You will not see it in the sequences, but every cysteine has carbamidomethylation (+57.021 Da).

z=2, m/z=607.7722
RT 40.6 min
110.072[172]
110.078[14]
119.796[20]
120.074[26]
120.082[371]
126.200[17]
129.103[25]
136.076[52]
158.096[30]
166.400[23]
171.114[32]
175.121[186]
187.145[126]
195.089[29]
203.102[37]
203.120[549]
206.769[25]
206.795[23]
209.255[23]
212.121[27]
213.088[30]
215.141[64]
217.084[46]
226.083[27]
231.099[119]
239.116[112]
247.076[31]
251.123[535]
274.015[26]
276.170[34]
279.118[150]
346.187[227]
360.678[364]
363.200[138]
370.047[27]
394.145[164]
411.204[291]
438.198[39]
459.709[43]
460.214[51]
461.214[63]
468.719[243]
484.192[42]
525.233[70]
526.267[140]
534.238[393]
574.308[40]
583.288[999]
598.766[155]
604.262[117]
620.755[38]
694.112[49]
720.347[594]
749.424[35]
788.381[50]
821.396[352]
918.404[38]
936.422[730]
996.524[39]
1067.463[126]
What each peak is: 175.121: y1 | 276.170: y2 | 363.200: y3 | 526.267: y4 | 583.288: y5 | 720.347: y6 | 360.678: y6 2+ | 821.396: y7 | 411.204: y7 2+ | 936.422: y8 | 468.719: y8 2+ | 1067.463: y9 | 534.238: y9 2+ | 279.118: b2 | 394.145: b3 | 158.096: y1-NH3 | 918.404: y8-H2O | 459.709: y8-H2O 2+ | 525.233: y9-H2O 2+ | 251.123: a2 | 598.766: precursor-H2O 2+ | 195.089: internal HG | 217.084: internal DT | 239.116: internal TH | 247.076: internal MD | 110.072: immonium H | 120.082: immonium F | 136.076: immonium Y
Top candidate: FMDTHGYSTR
Confidence in the match: 99%
Calculated monoisotopic mass: 1213.5186 Da | Bond coverage: 9 of 9 | Protein: Receptor-type tyrosine-protein phosphatase U (PTPRU, Q92729) | Residues: 826-835 | Species: Homo sapiens | Residues the ladder does not order: none

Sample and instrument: organism=Homo sapiens. The spectra were recorded with HCD fragmentation.